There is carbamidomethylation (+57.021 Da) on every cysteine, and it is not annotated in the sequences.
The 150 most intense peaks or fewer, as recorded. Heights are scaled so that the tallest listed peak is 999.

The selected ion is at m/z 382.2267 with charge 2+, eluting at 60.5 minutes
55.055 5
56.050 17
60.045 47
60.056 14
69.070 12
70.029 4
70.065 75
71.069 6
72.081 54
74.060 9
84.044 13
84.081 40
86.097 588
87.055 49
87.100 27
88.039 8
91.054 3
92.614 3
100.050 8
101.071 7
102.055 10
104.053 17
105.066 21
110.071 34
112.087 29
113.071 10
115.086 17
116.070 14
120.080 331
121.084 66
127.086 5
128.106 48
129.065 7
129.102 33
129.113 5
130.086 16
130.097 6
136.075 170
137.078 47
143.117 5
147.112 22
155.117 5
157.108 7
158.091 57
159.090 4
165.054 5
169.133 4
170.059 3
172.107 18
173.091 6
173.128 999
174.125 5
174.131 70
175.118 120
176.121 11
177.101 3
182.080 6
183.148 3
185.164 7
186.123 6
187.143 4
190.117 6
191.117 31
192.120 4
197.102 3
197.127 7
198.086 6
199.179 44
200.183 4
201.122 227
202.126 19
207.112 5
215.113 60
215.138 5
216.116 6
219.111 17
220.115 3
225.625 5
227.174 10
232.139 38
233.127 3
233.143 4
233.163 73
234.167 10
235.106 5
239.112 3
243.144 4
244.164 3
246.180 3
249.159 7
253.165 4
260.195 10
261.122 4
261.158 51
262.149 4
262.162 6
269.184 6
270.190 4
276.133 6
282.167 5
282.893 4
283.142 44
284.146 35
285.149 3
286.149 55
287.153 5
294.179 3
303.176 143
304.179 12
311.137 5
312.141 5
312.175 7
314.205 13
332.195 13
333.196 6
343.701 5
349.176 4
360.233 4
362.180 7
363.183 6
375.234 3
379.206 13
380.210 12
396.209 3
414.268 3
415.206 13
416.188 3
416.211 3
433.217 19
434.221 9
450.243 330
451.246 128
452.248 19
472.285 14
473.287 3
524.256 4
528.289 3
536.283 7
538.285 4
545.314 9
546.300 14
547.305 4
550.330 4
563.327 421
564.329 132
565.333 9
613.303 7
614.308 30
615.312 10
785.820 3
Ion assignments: 175.118 y1 +R, 232.139 y2 +G, 303.176 y3 +A, 450.243 y4 +F, 225.625 y4^2+, 563.327 y5 +L, 282.167 y5^2+, 201.122 b2 +SI, 314.205 b3 +L, 157.108 y1-18, 158.091 y1-17, 215.113 y2-17, 286.149 y3-17, 433.217 y4-17, 546.300 y5-17, 60.045 a1, 173.128 a2, 101.071 internal AG-28, 129.065 internal AG, 191.117 internal FA-28, 199.179 internal IL-28, 219.111 internal FA, 227.174 internal IL, 233.163 internal LF-28, 261.158 internal LF, 276.133 internal FAG, 332.195 internal LFA, 86.097 immonium L/I, 112.087 immonium R-17, 120.080 immonium F, 129.113 immonium R, 87.100 immonium L/I iso1, 121.084 immonium F iso1, 174.131 a2 iso1, 176.121 y1 iso1, 192.120 internal FA-28 iso1, 200.183 internal IL-28 iso1, 202.126 b2 iso1, 216.116 y2-17 iso1, 220.115 internal FA iso1, 233.143 y2 iso1, 234.167 internal LF-28 iso1, 262.162 internal LF iso1, 287.153 y3-17 iso1, 304.179 y3 iso1, 333.196 internal LFA iso1, 434.221 y4-17 iso1, 451.246 y4 iso1, 452.248 y4 iso2, 547.305 y5-17 iso1, 564.329 y5 iso1, 565.333 y5 iso2
Possible peptides:
* SILFAGR [secure]
Modified residues: none
Molecular formula: C35H58N10O9
Monoisotopic mass: 762.4388 Da
Error: +0.0 ppm
Share of listed intensity explained: 78%
Backbone bonds with an ion: 5 of 6
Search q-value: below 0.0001

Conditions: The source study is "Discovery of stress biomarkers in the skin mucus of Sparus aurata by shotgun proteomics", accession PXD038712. The sample was prepared from Sparus aurata. Experimental condition: material: skin mucus; treatment: hypoxia. The protein sample was treated with trypsin for digestion. Spectrometer: Q Exactive.